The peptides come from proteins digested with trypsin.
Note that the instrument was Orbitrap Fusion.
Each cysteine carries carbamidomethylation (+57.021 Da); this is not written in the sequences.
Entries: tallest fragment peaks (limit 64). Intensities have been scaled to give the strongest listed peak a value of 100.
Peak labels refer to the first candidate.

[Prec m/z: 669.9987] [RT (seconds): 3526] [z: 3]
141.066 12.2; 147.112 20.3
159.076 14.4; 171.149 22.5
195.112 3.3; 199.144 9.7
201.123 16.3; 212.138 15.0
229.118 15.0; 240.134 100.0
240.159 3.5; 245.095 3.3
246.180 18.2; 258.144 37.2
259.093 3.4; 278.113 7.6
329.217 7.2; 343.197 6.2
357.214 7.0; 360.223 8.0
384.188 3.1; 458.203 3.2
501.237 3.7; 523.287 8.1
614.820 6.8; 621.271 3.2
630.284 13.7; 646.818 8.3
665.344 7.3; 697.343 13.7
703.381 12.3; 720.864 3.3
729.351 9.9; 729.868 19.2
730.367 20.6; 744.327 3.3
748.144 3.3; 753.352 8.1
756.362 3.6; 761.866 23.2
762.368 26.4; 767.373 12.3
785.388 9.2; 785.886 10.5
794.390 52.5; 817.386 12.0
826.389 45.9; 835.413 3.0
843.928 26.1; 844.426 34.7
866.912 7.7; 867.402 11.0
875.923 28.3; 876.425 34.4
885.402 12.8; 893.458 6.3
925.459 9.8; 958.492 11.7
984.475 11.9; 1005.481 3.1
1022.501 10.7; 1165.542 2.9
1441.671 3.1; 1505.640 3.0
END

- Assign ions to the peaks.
  b2-H2O+ at 141.066, y1+ at 147.112, b2+ at 159.076, internal-VV-CO at 171.149, internal-VV at 199.144, internal-TV at 201.123, internal-VE at 229.118, b3-H2O+ at 240.134, internal-PM(ox) at 245.095, y2+ at 246.180, b3+ at 258.144, internal-EE at 259.093, internal-YN at 278.113, a4+ at 329.217, y3-NH3+ at 343.197, b4+ at 357.214, y3+ at 360.223, y6++ at 384.188, internal-ETNR at 501.237, y4+ at 523.287, y11-CH4SO++ at 614.820, internal-PM(ox)YNV at 621.271, y11++ at 646.818, y12-CH4SO++ at 665.344, y12++ at 697.343, y13-CH4SO++ at 729.868, y13-CH4SO++ iso1 at 730.367, y13-NH3++ at 753.352, y13++ at 761.866, y13++ iso1 at 762.368, y6+ at 767.373, y14-CH4SO++ at 794.390, y14-H2O++ at 817.386, y14++ at 826.389, y15-CH4SO++ at 843.928, y15-CH4SO++ iso1 at 844.426, y15-H2O++ at 866.912, y15-NH3++ at 867.402, y15++ at 875.923, y15++ iso1 at 876.425, y9-CH4SO+ at 958.492, y9+ at 1022.501

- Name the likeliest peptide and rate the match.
  * GTVVEETNRPGTPM(ox)YNVK [99%]